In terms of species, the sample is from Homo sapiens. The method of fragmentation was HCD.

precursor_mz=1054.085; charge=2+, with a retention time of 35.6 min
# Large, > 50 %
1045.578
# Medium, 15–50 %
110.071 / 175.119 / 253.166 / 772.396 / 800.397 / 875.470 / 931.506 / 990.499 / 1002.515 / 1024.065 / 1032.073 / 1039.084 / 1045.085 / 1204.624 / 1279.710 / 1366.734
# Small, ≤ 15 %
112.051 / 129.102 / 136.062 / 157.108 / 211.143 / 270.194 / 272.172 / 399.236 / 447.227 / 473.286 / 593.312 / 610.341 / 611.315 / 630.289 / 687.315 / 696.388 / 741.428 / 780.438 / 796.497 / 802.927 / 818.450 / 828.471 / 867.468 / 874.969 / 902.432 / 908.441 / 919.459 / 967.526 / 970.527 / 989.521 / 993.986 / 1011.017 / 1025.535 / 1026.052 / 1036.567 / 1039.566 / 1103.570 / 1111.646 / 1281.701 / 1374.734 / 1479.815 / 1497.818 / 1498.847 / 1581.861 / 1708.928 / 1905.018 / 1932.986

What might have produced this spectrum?
  LREQTLSPTITSGLHNIAR (very strong, 99%)

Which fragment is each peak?
175.119 [y1 +R], 473.286 [y4 +NIA], 610.341 [y5 +H], 780.438 [y7 +GL], 867.468 [y8 +S], 1279.710 [y12], 1366.734 [y13 +S], 1479.815 [y14 +L], 1708.928 [y16 +QT], 270.194 [b2 +LR], 399.236 [b3 +E], 741.428 [b6 +QTL], 828.471 [b7 +S], 1497.818 [b14], 874.969 [b16²⁺ +HN], 931.506 [b17²⁺ +I], 157.108 [y1-H2O], 593.312 [y5-NH3], 253.166 [b2-NH3], 611.315 [b5-NH3], 1045.085 [precursor-H2O²⁺], 1045.578 [precursor-NH3²⁺], 110.071 [H immonium], 875.470 [b16²⁺ iso1]

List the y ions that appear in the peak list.
y1, y4, y5, y7, y8, y12, y13, y14 and y16.

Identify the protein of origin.
Protein transport protein Sec31A (SEC31A, O94979), residues 1157 to 1175.